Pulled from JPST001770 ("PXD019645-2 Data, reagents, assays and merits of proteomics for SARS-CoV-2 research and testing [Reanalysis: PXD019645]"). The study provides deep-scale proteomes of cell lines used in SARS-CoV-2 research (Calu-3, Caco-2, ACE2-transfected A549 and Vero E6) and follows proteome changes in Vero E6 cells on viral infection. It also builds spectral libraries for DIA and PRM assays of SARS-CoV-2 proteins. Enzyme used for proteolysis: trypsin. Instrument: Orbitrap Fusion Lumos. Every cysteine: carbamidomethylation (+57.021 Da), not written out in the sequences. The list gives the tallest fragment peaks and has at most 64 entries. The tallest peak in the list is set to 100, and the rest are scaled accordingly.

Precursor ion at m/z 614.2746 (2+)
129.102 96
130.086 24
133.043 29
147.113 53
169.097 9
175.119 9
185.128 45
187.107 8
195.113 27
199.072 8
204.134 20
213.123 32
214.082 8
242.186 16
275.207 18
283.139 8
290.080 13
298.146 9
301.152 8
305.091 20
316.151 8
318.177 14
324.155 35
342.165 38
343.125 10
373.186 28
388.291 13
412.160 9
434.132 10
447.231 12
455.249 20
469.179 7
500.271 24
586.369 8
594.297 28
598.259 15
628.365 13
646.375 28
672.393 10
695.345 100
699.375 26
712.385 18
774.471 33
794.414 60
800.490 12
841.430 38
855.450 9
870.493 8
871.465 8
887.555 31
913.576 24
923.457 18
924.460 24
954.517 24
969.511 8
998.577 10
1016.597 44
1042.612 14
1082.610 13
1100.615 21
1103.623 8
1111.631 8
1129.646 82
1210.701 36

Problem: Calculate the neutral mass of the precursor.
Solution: Mass (neutral) 1226.535 Da, computed as (m/z − 1.00728) × 2.

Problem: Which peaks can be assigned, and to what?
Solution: 133.04 [imm C(cam)]; 175.12 [y1]; 305.09 [b3]; 434.13 [b4]; 447.23 [y4]; 594.30 [y5]; 695.35 [y6]; 794.41 [y7]; 923.46 [y8]

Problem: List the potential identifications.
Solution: SGCEVTFNGTR
Estimated confidence: 99%
Other possibilities: none